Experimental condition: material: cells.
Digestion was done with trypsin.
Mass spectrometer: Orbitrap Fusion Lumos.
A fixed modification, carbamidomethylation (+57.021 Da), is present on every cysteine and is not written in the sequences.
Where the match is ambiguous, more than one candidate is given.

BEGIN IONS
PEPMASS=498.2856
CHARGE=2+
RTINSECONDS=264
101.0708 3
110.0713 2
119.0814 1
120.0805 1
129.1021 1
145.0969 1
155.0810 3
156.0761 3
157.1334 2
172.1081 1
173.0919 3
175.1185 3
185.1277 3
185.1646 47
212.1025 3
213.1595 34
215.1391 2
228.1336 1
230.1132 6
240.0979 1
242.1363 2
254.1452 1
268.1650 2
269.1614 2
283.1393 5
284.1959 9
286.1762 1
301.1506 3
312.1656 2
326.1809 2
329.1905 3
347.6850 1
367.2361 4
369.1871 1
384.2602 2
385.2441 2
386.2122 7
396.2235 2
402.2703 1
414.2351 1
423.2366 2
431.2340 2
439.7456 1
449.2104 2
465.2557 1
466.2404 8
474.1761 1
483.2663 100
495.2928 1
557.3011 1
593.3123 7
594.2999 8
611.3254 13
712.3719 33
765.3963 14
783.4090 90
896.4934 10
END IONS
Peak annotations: 483.2663 -> y5, 783.4090 -> y8, 185.1646 -> a2, 213.1595 -> b2, 712.3719 -> y7, 765.3963 -> y8-H2O, 611.3254 -> y6, 896.4934 -> y9, 284.1959 -> b3, 466.2404 -> y5-NH3, 594.2999 -> y6-NH3, 386.2122 -> y4, 230.1132 -> int(TQ), 283.1393 -> int(QPG), 367.2361 -> b4-H2O, 173.0919 -> int(AT), 101.0708 -> Q immonium, 301.1506 -> int(ATQ), 212.1025 -> int(GPG), 155.0810 -> int(PG), 185.1277 -> int(LA), 329.1905 -> y3, 175.1185 -> y1, 242.1363 -> y5²⁺, 312.1656 -> y3-NH3, 157.1334 -> int(LA-CO), 268.1650 -> int(LAT-H2O), 385.2441 -> b4, 495.2928 -> b5-H2O, 369.1871 -> y4-NH3, 286.1762 -> int(LAT), 145.0969 -> int(AT-CO), 439.7456 -> y9-H2O²⁺, 414.2351 -> int(LATQ), 347.6850 -> y7-H2O²⁺
Shortlist: {"VLATQPGPGR": 0.99}
Formula: C43H74N14O13 | Theoretical neutral mass: 994.5560 Da | Bond coverage: 8 of 9 | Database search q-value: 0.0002 | Precursor neutral mass: 994.557 Da | Order not fixed by the main ion series: P8-G9